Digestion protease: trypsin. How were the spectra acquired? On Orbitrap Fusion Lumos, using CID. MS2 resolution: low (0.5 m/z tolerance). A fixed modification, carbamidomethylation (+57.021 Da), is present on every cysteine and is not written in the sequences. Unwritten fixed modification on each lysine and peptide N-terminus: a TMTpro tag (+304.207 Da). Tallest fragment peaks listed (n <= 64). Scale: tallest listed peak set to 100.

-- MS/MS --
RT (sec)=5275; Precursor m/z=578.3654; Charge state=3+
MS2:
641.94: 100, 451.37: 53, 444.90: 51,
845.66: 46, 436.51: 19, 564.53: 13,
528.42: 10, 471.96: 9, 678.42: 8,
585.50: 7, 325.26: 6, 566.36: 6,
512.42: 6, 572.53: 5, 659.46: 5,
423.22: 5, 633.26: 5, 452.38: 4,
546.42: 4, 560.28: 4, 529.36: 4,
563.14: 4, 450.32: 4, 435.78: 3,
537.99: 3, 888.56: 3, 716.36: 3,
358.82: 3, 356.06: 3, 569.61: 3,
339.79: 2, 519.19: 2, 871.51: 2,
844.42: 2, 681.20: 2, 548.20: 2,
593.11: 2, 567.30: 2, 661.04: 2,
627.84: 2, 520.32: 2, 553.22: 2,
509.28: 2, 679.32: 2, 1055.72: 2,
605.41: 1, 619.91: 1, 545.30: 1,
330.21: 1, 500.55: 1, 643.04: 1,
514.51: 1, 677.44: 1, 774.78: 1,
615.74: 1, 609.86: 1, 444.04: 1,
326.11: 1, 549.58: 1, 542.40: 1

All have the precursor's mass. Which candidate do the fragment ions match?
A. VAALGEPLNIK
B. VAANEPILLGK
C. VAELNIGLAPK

A, sequence VAALGEPLNIK. How many b and y ions match? 13 for A, 2 for B and 3 for C.

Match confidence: 0.99
Peak labels: b10 2+ (641.94) | y1 (451.37) | y5 2+ (444.90) | b6 (845.66) | y5-NH3 2+ (436.51) | y2 (564.53) | b3-H2O or b8 2+ (528.42) | b7 2+ (471.96) | y3 (678.42) | b4 (659.46) | b6 2+ (423.22) | y1 M+1 (452.38) | y7 2+ (537.99) | y5 (888.56) | b5 (716.36) | b5 2+ (358.82) | y3 2+ (339.79) | y3 M+1 (679.32) | b8 (1055.72)